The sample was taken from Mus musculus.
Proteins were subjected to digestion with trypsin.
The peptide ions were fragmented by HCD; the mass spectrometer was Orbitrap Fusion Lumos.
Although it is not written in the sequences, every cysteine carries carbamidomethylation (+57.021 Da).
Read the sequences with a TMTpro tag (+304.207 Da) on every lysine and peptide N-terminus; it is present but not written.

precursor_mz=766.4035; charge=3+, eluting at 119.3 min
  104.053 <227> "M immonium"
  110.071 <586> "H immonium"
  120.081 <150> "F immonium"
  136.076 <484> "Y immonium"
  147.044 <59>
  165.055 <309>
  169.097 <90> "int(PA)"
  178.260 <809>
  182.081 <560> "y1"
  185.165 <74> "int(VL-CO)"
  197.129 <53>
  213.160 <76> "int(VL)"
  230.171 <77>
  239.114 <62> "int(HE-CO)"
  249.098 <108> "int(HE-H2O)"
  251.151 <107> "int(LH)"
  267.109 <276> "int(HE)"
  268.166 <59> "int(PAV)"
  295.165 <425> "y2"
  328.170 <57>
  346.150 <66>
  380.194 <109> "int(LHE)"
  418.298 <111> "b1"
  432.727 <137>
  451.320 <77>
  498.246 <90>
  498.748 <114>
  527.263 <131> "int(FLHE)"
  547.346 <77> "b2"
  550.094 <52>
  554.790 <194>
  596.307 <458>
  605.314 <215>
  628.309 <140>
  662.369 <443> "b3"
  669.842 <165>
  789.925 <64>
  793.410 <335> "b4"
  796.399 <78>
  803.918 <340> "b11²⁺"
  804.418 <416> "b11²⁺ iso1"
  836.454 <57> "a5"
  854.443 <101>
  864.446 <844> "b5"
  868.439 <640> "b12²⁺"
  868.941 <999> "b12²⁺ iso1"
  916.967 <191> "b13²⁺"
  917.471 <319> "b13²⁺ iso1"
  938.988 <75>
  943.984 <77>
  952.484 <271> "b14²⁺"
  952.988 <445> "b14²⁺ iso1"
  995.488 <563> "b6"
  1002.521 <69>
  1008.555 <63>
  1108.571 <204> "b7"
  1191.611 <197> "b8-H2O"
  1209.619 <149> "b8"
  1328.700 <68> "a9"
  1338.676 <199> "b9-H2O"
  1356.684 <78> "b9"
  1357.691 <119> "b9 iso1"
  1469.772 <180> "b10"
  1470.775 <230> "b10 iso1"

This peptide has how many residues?
A total of 17 residues.

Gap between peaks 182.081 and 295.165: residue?
Observed 113.084, residue mass 113.084, matched to leucine or isoleucine (L/I).

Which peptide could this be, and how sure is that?
IEDMAMLTFLHEPAVLY
Estimated confidence: 0.99
Alternatives: none close

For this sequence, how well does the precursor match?
Compared with the calculated m/z (766.4009), the error amounts to +3.4 ppm.

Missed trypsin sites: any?
None.

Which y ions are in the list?
y1 and y2.

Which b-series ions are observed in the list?
b1, b2, b3, b4, b5, b6, b7, b8, b9, b10, b11, b12, b13 and b14.